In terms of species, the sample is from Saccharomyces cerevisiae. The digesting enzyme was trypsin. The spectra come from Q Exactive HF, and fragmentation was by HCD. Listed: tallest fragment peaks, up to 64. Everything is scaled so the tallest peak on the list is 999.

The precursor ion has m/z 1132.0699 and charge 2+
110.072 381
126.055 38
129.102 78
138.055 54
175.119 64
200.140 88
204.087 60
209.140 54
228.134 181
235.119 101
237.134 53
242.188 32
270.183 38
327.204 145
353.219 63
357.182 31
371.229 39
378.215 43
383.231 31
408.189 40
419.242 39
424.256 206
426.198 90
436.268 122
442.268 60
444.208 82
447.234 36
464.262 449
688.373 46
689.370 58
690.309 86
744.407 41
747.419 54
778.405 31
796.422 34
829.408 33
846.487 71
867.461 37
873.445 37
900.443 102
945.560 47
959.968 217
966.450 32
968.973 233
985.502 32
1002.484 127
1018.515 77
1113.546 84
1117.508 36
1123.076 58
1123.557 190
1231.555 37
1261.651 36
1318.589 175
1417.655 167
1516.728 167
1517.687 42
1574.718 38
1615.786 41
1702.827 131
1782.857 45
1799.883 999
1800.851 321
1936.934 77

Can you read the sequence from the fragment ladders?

Taking the precursor at m/z 1132.0699 with its charge of 2+, we get a neutral mass of 2262.125 Da.

y series read C-terminus first; origin at water plus a proton (19.018):
y1 175.119: +156.101 = R
y? 744.407: +569.288 = residues left unassigned
y? 873.445: +129.038 = E
y? 1002.484: +129.039 = E
y? 1117.508: +115.024 = D
y? 1231.555: +114.047 = N
y? 1318.589: +87.034 = S
y? 1417.655: +99.066 = V
y? 1516.728: +99.073 = V
y? 1615.786: +99.058 = V
y? 1702.827: +87.041 = S
y? 1799.883: +97.056 = P
y? 1936.934: +137.051 = H
Gap between the last y ion and the whole peptide (MH+): 326.20 = residues left unassigned

b series from the N-terminal end, starting value H+ (1.007):
b2 228.134: +227.127 = a gap (could be A + R, or L/I + N, or Q + V, in either order)
b3 327.204: +99.070 = V
b4 464.262: +137.058 = H
b? 747.419: +283.157 = residues left unassigned
b? 846.487: +99.068 = V
b? 945.560: +99.073 = V
b? 1261.651: +316.091 = residues left unassigned

Putting the steps together: <227.127>VHPSVVVSNDEE<569.288>R. This is not a full sequence.

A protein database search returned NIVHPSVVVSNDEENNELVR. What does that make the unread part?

NI weighs 227.127, for the gap of 227.127.
NNELV weighs 569.281, for the gap of 569.288.
Calculated mass 2262.124 Da; observed 2262.125 Da.

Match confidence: 99%
Fragment ions: 175.119: y1; 744.407: y6; 873.445: y7; 1002.484: y8; 1117.508: y9; 1231.555: y10; 1318.589: y11; 1417.655: y12; 1516.728: y13; 1615.786: y14; 1702.827: y15; 1799.883: y16; 900.443: y16++; 1936.934: y17; 968.973: y17++; 1018.515: y18++; 228.134: b2; 327.204: b3; 464.262: b4; 747.419: b7; 846.487: b8; 945.560: b9; 1261.651: b12; 1782.857: y16-NH3; 959.968: y17-H2O++; 447.234: b4-NH3; 200.140: a2; 436.268: a4; 1123.076: parent-H2O++; 1123.557: parent-NH3++; 209.140: internal VH-CO; 235.119: internal HP; 237.134: internal VH; 383.231: internal PSVV; 110.072: imm. H